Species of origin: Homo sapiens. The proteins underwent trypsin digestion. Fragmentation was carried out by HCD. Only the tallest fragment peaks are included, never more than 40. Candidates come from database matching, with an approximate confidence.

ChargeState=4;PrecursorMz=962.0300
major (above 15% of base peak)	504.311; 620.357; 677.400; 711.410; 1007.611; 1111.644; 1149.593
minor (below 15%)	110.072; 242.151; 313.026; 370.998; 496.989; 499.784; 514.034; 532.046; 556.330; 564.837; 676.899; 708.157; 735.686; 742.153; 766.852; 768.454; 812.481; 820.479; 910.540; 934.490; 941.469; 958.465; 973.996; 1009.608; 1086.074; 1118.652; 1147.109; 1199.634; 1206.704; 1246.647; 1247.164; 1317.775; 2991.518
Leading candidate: LLHTHPIWLQLSLSEEEAAEVLQ[Deamidated]AQPPGIFLVHK
Match confidence: uncertain
Alternative assignments: LLHTHPIWLQLSLSEEEAAEVLQAQPPGIFLVHK picked at isotope +1 - outside chance
Deamidation and a 13C precursor both add about 1 Da.
Taxon: Homo sapiens | Precursor neutral mass: 3844.091 Da
Marked peaks (best match): y8 = 910.540, y9 = 1007.611, y9++ = 504.311, y11 = 1206.704, y21++ = 1147.109, y23++ = 1247.164, b7 = 812.481, b8++ = 499.784, b9 = 1111.644, b9++ = 556.330, b10++ = 620.357, b11++ = 676.899, b14++ = 820.479, b20++ = 1149.593, y10-NH3 = 1118.652, b12-H2O++ = 711.410, b13-NH3++ = 768.454, b22-H2O++ = 1246.647, int LQ = 242.151, imm(H) = 110.072